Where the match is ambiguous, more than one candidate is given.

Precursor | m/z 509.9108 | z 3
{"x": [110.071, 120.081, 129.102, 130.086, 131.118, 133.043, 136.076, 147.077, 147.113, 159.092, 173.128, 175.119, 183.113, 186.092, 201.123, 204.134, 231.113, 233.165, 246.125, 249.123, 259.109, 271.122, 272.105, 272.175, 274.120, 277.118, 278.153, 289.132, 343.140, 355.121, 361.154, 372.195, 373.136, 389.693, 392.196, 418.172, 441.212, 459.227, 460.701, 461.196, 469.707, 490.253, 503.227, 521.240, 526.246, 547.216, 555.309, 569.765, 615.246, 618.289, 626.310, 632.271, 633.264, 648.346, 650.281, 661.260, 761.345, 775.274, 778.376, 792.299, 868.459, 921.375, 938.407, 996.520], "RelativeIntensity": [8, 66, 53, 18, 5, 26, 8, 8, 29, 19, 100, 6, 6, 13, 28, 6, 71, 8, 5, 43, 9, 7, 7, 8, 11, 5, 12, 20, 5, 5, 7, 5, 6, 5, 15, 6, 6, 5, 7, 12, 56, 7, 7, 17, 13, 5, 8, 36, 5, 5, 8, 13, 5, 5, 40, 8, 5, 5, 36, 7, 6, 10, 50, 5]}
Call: EFLSIC(+57.02)KEENMK (confidence 99%)
PTMs: carbamidomethylation on C6
Molecular formula: C65H106N16O22S2
Theoretical neutral mass: 1526.7109 Da
Share of listed intensity explained: 76%
Precursor neutral mass: 1526.711 Da
Order not shown by the fragments: E1-F2
Identified fragments:
mz,ion
147.113,y1
278.153,y2
392.196,y3
521.240,y4
650.281,y5
778.376,y6
389.693,y6^2
938.407,y7
469.707,y7^2
526.246,y8^2
569.765,y9^2
626.310,y10^2
277.118,b2
129.102,y1-H2O
130.086,y1-NH3
503.227,y4-H2O
632.271,y5-H2O
761.345,y6-NH3
921.375,y7-NH3
460.701,y7-H2O^2
461.196,y7-NH3^2
259.109,b2-H2O
372.195,b3-H2O
459.227,b4-H2O
249.123,a2
173.128,internal-LS-CO
183.113,internal-LS-H2O
201.123,internal-LS
246.125,internal-IC(+57.02)-CO
274.120,internal-IC(+57.02)
289.132,internal-C(+57.02)K
361.154,internal-SIC(+57.02)
373.136,internal-EEN
418.172,internal-C(+57.02)KE
547.216,internal-C(+57.02)KEE
120.081,immonium F
133.043,immonium C(cam)

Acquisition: Recorded for this sample: run type: standard. The method of fragmentation was HCD. Source: synthetic peptides.